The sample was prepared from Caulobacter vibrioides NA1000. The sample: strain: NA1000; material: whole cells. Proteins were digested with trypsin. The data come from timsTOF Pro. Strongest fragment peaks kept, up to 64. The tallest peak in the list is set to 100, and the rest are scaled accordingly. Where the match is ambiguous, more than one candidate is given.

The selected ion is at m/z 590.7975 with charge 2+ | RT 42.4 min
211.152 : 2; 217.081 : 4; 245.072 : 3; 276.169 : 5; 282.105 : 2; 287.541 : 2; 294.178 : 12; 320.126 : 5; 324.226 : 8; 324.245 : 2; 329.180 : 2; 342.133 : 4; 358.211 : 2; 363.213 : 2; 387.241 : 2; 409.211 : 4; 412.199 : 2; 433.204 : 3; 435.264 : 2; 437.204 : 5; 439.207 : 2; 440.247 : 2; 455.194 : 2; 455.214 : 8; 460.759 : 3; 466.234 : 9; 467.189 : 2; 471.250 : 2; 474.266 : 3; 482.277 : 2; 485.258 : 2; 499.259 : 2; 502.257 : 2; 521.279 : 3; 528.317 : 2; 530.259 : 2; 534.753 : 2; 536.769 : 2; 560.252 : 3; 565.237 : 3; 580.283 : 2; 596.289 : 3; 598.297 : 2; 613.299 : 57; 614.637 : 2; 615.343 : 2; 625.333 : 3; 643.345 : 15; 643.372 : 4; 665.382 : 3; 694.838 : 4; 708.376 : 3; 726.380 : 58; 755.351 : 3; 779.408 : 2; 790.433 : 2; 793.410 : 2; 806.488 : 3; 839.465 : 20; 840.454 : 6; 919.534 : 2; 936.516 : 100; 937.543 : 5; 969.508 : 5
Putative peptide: DEPLIFGDFK
Confidence in the match: 99%
PTMs: none; Elemental formula: C56H81N11O17; Calculated mass: 1179.5812 Da; Precursor error: -0.6 ppm; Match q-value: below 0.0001; Source protein: histidine kinase (CCNA_01239, A0A0H3C621); Measured neutral mass: 1179.580 Da
Peak labels: 217.08 a2, 245.07 b2, 276.17 y2-H2O, 294.18 y2, 320.13 FGD internal, 324.23 PLI internal, 342.13 b3, 409.21 y3, 433.20 IFGD internal, 437.20 b4-H2O, 455.21 b4, 466.23 y4, 467.19 FGDF internal, 528.32 PLIFG internal, 613.30 y5, 643.35 PLIFGD internal, 708.38 y6-H2O, 726.38 y6, 839.47 y7, 936.52 y8